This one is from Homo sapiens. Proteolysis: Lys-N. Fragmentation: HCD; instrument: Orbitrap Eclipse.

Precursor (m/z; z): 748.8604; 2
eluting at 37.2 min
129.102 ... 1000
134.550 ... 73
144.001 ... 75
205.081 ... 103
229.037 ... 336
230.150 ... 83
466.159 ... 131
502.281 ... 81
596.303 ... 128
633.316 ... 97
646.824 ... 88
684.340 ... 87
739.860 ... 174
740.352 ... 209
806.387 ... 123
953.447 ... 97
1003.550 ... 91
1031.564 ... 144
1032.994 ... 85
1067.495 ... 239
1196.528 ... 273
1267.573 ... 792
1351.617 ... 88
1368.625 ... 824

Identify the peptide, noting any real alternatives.
  KTAENFRALC[+57.0215]TGE [near certain, 99%]

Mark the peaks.
| m/z | ion |
|---|---|
| 205.081 | y2 |
| 466.159 | y4 |
| 806.387 | y7 |
| 953.447 | y8 |
| 1067.495 | y9 |
| 1196.528 | y10 |
| 1267.573 | y11 |
| 1368.625 | y12 |
| 230.150 | b2 |
| 1031.564 | b9 |
| 596.303 | b10++ |
| 646.824 | b11++ |
| 739.860 | precursor-H2O++ |
| 740.352 | precursor-NH3++ |

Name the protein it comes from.
Peptidyl-prolyl cis-trans isomerase F, mitochondrial (PPIF, P30405), residues 73 to 85; it is shared, with other genes numbering 1.

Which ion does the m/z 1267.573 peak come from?
Assignment for m/z 1267.573: y11, i.e. the last 11 residues (AENFRALCTGE), charge 1+.

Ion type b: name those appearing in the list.
b2, b9, b10 and b11.

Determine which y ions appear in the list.
y2, y4, y7, y8, y9, y10, y11 and y12.